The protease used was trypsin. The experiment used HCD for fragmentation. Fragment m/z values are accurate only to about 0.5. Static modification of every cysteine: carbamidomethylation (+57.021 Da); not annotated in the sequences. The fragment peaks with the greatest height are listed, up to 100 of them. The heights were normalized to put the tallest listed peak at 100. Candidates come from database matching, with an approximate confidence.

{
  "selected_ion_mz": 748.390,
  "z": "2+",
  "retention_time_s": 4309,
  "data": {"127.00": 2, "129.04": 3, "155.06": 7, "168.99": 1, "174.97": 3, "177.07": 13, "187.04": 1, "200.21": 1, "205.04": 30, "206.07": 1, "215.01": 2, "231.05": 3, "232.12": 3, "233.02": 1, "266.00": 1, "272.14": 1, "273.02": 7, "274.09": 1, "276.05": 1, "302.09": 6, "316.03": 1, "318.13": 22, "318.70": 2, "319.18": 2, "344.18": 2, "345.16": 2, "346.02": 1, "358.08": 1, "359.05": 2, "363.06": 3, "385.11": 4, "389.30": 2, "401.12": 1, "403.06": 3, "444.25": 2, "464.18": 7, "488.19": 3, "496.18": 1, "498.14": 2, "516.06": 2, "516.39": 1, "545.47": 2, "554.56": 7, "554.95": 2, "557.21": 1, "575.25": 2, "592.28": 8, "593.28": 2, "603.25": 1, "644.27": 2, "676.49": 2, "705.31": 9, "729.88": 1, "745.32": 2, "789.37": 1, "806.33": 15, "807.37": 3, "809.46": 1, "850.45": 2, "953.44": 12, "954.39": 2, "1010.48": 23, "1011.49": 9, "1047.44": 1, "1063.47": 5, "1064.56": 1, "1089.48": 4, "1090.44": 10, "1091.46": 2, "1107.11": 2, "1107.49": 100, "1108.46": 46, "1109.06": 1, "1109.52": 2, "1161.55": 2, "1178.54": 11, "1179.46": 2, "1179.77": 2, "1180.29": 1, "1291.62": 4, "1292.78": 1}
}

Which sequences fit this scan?
1. GFLAPGFTLQTMGR (prob. 0.99)

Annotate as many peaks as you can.
  174.97 y1
  232.12 y2
  363.06 y3
  464.18 y4
  592.28 y5
  705.31 y6
  806.33 y7
  953.44 y8
  1010.48 y9
  1107.49 y10
  1178.54 y11
  1291.62 y12
  205.04 b2
  318.13 b3
  575.25 y5-NH3
  1089.48 y10-H2O
  1090.44 y10-NH3
  177.07 a2
  593.28 y5 isotope
  807.37 y7 isotope
  954.39 y8 isotope
  1011.49 y9 isotope
  1091.46 y10-NH3 isotope
  1108.46 y10 isotope
  1179.46 y11 isotope
  1292.78 y12 isotope

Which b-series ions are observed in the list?
b2 and b3.

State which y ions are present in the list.
y1, y2, y3, y4, y5, y6, y7, y8, y9, y10, y11 and y12.

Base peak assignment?
What appears at m/z 1107.49 is y10, namely the last 10 residues (PGFTLQTMGR), charge 1+.